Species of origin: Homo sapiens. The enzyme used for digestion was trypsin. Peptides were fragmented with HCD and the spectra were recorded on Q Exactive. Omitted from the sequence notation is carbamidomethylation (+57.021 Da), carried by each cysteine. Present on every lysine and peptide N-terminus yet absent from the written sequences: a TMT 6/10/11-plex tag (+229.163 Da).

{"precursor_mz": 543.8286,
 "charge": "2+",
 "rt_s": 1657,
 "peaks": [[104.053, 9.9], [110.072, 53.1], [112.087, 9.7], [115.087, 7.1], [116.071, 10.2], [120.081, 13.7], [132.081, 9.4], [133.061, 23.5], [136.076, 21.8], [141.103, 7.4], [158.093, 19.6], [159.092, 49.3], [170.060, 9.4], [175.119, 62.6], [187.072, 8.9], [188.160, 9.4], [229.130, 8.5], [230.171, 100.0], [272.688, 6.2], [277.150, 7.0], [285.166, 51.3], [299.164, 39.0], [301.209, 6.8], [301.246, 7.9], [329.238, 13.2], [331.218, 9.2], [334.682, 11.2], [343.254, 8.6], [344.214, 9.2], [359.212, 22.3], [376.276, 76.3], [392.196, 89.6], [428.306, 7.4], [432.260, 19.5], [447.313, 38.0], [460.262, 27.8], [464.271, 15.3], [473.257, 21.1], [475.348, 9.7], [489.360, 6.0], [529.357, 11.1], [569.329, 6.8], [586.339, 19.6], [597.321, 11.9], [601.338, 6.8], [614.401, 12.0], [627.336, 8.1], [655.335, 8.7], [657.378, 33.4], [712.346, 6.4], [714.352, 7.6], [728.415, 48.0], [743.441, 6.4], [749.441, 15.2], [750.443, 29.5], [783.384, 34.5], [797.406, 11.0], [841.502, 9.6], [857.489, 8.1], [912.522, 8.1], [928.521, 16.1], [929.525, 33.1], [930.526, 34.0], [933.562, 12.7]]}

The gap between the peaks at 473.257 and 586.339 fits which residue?
The observed gap, 113.082, agrees with the residue mass of leucine or isoleucine (L/I), 113.084.

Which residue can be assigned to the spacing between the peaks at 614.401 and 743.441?
Gap of 129.040 observed, consistent with residue mass 129.043 for glutamate (E).

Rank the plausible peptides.
NELAALAR
Posterior probability: 0.99

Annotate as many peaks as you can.
112.09 imm. R-NH3, 158.09 y1-NH3, 175.12 y1, 229.13 y2-NH3, 230.17 cleaved tag, 344.21 b1, 473.26 b2, 586.34 b3, 614.40 y6, 657.38 b4, 728.42 b5, 743.44 y7, 841.50 b6

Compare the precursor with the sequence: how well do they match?
The theoretical value, m/z 543.8271, yields a relative error of +2.8 ppm.

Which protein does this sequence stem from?
Podocan (PODN, Q7Z5L7), residues 461 to 468.